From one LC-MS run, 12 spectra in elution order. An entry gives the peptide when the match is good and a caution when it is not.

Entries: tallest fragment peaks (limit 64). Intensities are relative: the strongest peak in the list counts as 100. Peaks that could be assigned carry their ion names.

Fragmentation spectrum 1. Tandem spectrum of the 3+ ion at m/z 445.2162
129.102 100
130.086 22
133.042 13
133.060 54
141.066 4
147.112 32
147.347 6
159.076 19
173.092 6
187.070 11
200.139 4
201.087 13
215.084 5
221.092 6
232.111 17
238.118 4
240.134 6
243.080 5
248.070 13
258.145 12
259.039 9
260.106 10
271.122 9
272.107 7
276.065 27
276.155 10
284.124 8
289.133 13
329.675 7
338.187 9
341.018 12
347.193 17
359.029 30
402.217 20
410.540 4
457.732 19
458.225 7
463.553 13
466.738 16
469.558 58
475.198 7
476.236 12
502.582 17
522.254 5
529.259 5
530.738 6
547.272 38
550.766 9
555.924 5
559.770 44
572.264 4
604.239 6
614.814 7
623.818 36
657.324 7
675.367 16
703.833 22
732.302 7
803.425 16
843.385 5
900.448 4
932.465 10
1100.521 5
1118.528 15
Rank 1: not identified
Neutral mass: 1332.627 Da

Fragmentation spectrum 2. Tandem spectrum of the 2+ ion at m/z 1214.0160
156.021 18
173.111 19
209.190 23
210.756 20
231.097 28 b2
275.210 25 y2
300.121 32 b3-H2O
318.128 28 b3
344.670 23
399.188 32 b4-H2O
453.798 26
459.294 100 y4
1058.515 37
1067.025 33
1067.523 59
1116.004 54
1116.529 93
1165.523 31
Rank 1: TESVTSGPLS(ph)PEGS(ph)PSKS(ph)PSKK (very low, 15%); alternatively TESVTSGPLS(ph)PEGSPS(ph)KS(ph)PSKK (very low, 5%); alternatively TESVTSGPLSPEGS(ph)PS(ph)KS(ph)PSKK (very low, 5%); alternatively TESVTS(ph)GPLSPEGS(ph)PSKS(ph)PSKK (very low, 5%)
Neutral mass: 2426.017 Da

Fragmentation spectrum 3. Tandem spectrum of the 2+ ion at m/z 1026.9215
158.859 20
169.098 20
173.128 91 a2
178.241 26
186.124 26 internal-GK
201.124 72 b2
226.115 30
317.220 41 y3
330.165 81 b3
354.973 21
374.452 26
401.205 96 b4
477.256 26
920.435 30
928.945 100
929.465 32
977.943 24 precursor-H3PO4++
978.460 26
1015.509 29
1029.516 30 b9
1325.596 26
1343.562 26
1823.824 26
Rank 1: SLEAIEEKES(ph)S(ph)EEN(deam)GKL (medium, 75%)
Neutral mass: 2051.828 Da

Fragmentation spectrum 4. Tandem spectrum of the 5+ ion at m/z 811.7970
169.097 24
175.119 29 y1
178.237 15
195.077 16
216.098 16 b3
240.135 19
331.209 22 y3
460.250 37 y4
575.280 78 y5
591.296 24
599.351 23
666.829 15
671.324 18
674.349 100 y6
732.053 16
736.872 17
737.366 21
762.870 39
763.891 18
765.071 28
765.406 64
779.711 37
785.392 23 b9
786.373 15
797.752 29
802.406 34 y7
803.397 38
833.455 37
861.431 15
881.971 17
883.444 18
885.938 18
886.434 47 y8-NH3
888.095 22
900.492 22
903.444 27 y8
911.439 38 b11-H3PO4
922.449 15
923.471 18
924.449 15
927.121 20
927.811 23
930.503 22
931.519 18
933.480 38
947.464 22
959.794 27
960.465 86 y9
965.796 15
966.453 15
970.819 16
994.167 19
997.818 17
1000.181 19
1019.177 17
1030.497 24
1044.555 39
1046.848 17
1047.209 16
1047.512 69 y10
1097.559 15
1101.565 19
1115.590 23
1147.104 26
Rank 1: GGTPAGSTRGS(ph)PTRPNPPVRNLHQSGFSLSGTQVDEGVR with an M+1 precursor (low, 60%); alternatively GGTPAGS(ph)TRGSPTRPNPPVRNLHQSGFSLSGTQVDEGVR with an M+1 precursor (very low, 10%); alternatively GGTPAGST(ph)RGSPTRPNPPVRNLHQSGFSLSGTQVDEGVR with an M+1 precursor (very low, 5%)
Neutral mass: 4053.949 Da (M+1 peak)

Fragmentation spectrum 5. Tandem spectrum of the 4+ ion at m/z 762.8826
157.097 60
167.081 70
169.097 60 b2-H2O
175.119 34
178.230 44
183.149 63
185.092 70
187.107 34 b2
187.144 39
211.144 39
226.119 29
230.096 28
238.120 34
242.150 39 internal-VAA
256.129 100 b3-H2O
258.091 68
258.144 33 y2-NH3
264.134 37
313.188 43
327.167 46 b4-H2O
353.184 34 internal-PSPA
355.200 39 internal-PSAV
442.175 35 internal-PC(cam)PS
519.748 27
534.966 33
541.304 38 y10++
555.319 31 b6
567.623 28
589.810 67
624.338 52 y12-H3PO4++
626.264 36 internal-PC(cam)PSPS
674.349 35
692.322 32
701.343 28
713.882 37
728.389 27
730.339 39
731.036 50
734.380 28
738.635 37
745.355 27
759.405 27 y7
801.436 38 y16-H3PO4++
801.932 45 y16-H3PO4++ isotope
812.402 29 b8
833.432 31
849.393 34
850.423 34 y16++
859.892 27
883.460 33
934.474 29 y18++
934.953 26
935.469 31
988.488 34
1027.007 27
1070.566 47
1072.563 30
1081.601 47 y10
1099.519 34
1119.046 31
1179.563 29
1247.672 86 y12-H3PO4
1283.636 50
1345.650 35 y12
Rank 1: VSSAPIPC(cam)PSPSPAPSAVPS(ph)PPKNVAAEQK with an M+1 precursor (fairly high, 90%)
Molecular formula: C130H212N35O45PS
Share of listed intensity explained: 37%
Protein: BAG family molecular chaperone regulator 3 (Bag3, Q9JLV1)
Neutral mass: 3047.501 Da (M+1 peak)

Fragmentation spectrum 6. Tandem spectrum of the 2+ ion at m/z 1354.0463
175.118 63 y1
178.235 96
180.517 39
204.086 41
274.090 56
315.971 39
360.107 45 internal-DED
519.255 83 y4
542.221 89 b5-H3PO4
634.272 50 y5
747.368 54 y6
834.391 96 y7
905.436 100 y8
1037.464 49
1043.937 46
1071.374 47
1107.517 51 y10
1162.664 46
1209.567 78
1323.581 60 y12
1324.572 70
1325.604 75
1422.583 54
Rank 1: T(ph)NSEQVDEDADVDTAMASLDEQSR with an M+1 precursor (low, 50%); alternatively TNS(ph)EQVDEDADVDTAMASLDEQSR with an M+1 precursor (very low, 35%)
Protein: Ubiquitin carboxyl-terminal hydrolase 20 (Usp20, Q8C6M1)
Neutral mass: 2706.078 Da (M+1 peak)

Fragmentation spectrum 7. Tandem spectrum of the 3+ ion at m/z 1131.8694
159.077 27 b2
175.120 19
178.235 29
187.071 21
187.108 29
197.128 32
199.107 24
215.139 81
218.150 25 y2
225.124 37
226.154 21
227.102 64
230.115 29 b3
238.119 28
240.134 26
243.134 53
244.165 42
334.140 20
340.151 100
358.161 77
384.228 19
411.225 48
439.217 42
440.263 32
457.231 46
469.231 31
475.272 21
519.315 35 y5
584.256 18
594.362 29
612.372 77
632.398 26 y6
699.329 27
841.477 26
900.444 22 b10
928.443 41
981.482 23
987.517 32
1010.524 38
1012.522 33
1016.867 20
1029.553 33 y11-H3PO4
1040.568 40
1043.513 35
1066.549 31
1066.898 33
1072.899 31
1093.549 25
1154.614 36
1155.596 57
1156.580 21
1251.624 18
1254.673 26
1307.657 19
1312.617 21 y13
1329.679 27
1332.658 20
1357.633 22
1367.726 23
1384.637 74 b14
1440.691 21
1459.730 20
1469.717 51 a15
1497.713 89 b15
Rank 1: TGAAGDSLARPEEELPEIENGQGS(ph)AAEISTIAK with an M+2 precursor (fairly high, 90%)
Molecular formula: C138H228N39O58P
Share of listed intensity explained: 19%
Protein: Protein phosphatase 1 regulatory subunit 29 (Elfn2, Q68FM6)
Neutral mass: 3392.586 Da (M+2 peak)

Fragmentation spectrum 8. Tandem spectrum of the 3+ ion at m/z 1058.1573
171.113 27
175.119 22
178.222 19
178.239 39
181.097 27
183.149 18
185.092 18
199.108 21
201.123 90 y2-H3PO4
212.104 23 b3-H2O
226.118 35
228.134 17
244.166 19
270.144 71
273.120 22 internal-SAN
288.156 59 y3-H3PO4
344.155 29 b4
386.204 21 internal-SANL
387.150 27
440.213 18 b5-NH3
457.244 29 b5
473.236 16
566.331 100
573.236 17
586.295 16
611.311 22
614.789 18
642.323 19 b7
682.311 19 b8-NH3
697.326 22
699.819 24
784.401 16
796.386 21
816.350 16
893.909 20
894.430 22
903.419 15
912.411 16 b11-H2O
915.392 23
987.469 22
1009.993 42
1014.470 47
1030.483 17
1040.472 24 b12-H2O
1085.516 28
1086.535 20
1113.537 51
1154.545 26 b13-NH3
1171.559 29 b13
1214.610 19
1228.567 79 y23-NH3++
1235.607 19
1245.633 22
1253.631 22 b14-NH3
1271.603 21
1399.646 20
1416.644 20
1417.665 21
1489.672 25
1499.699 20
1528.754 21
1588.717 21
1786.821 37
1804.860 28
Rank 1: ASANLGQGSGSQLVPTVC(cam)NGREVVDSTTSS(ph)L with an M+1 precursor (low, 45%); alternatively ASANLGQGSGSQLVPTVC(cam)NGREVVDSTTS(ph)SL with an M+1 precursor (very low, 5%)
Neutral mass: 3171.450 Da (M+1 peak)

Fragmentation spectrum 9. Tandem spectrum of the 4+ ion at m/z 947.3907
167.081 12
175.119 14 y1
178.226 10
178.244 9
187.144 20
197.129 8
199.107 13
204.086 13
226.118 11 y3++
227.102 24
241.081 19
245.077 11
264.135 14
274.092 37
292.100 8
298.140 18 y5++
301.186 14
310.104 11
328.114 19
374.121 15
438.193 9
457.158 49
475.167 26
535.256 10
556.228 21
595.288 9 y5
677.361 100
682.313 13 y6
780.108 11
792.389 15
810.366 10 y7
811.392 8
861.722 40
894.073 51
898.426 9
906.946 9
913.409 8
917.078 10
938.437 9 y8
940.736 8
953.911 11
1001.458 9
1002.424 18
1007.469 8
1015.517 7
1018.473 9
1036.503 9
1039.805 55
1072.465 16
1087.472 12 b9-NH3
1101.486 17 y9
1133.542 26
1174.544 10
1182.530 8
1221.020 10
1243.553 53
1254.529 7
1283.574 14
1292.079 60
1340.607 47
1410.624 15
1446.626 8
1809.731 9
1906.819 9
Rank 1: WNSNDLMDKMES(ph)PEPEESQDEIYQQSGSEFR with an M+1 precursor (very low, 35%); alternatively WNS(ph)NDLMDKMESPEPEESQDEIYQQSGSEFR with an M+1 precursor (very low, 15%)
Neutral mass: 3785.534 Da (M+1 peak)

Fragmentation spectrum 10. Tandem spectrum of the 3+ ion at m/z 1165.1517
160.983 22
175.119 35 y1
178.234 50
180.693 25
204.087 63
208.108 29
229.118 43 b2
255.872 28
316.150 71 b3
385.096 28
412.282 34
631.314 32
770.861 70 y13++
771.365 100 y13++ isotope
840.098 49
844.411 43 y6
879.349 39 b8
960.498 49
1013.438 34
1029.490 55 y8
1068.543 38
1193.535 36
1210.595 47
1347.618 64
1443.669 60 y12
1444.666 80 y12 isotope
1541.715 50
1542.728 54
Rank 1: LDSMESSETSC(cam)RDLSSS(ph)PPGPYGQEMYVFR with an M+1 precursor (very low, 30%); alternatively LDSMESSETSC(cam)RDLS(ph)SSPPGPYGQEMYVFR with an M+1 precursor (very low, 10%); alternatively LDSMES(ph)SETSC(cam)RDLSSSPPGPYGQEMYVFR with an M+1 precursor (very low, 10%); alternatively LDSMESS(ph)ETSC(cam)RDLSSSPPGPYGQEMYVFR with an M+1 precursor (very low, 10%)
Neutral mass: 3492.433 Da (M+1 peak)

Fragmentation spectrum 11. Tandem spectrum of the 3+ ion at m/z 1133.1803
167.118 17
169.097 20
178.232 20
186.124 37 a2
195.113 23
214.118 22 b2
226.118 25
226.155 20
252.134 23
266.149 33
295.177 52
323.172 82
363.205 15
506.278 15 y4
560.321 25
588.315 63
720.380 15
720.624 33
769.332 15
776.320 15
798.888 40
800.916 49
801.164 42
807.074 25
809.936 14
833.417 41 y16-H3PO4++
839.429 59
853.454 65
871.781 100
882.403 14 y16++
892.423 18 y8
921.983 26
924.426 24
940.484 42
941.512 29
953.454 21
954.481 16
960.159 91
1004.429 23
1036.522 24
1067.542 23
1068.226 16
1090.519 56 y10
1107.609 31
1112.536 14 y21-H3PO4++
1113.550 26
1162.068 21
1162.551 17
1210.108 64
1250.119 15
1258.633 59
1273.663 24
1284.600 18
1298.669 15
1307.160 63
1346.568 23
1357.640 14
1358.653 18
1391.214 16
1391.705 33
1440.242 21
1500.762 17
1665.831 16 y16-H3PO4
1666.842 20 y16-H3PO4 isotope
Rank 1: NVGNNSFNDIMEANLPSPS(ph)PKPTPSSDMTVR with an M+1 precursor (very low, 20%); alternatively NVGNNSFN(deam)DIMEANLPSPS(ph)PKPTPSSDMTVR (very low, 15%); alternatively NVGNNSFNDIMEANLPS(ph)PSPKPTPSSDMTVR with an M+1 precursor (very low, 10%); alternatively NVGNN(deam)SFNDIMEANLPSPS(ph)PKPTPSSDMTVR (very low, 5%)
Neutral mass: 3396.519 Da (M+1 peak)

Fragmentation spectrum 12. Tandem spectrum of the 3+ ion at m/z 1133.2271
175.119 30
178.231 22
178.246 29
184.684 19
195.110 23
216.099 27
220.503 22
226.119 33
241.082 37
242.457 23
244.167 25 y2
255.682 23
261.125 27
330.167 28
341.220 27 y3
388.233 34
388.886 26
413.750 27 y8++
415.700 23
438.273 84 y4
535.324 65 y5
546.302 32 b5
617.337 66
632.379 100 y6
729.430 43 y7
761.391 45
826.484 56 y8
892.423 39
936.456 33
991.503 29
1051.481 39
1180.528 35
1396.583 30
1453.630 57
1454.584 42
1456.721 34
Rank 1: VMTTLSVLLGVDLGSMDEEEEAAT(ph)PPPPPPPK (low, 40%); alternatively VMTTLS(ph)VLLGVDLGSMDEEEEAATPPPPPPPK (very low, 25%); alternatively VMTTLSVLLGVDLGS(ph)MDEEEEAATPPPPPPPK (very low, 10%); alternatively VMTT(ph)LSVLLGVDLGSMDEEEEAATPPPPPPPK (very low, 5%)
Protein: Stress-induced-phosphoprotein 1 (Stip1, Q60864)
Neutral mass: 3396.659 Da

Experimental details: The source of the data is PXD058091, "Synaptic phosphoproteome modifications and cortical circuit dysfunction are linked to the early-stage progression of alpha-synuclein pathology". Sample origin: Mus musculus. Cortex homogenized in ammonium bicarbonate with inhibitors, acetone precipitated, reduced/alkylated (iodoethanol), barocycler trypsin digestion, C18 desalting, PolyMAC phosphopeptide enrichment; nanoLC C18 160-min gradient, Orbitrap Fusion Lumos DDA HCD. Conditions of this sample: strain: C57; material: sensorimotor cortex homogenate; treatment: alpha-synuclein preformed fibrils; time: 3 months post-injection; extract: phosphopeptide enrichment (PolyMAC). Proteolytic enzyme: trypsin. Which instrument and fragmentation? Orbitrap Fusion Lumos and HCD.